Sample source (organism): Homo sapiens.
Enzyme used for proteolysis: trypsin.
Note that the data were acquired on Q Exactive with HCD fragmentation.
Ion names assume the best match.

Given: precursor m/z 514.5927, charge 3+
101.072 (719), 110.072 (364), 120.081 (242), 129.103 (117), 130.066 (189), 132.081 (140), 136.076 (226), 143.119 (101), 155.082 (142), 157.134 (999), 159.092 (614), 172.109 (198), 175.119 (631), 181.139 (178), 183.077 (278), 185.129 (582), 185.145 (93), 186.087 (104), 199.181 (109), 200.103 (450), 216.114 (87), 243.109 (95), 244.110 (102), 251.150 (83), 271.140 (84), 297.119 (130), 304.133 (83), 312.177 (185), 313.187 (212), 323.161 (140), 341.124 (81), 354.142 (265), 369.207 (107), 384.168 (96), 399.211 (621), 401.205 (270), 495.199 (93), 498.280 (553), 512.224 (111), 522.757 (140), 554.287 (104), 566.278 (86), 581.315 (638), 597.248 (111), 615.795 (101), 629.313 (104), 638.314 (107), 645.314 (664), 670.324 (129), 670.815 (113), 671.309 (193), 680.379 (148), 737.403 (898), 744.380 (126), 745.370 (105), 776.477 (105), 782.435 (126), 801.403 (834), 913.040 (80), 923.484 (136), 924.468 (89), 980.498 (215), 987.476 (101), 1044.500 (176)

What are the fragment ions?
mz,ion
175.12,y1 +R
312.18,y2 +H
399.21,y3 +S
498.28,y4 +V
645.31,y5 +M(ox)
323.16,y5++
744.38,y6 +V
801.40,y7 +G
401.21,y7++
987.48,y8 +W
522.76,y9++ +G
185.13,b2 +LA
313.19,b3 +Q
1044.50,b10
581.32,y5-CH4SO
680.38,y6-CH4SO
737.40,y7-CH4SO
369.21,y7-CH4SO++
923.48,y8-CH4SO
670.32,y12-H2O++
670.82,y12-NH3++
980.50,b10-CH4SO
157.13,a2
172.11,int AQ-CO
186.09,int AN
200.10,int AQ
216.11,int GW-CO
243.11,int ANG
244.11,int GW
271.14,int AQA
304.13,int GVM(ox)
101.07,Q immonium
110.07,H immonium
159.09,W immonium

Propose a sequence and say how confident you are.
LAQANGWGVM(ox)VSHR (prob. 99%)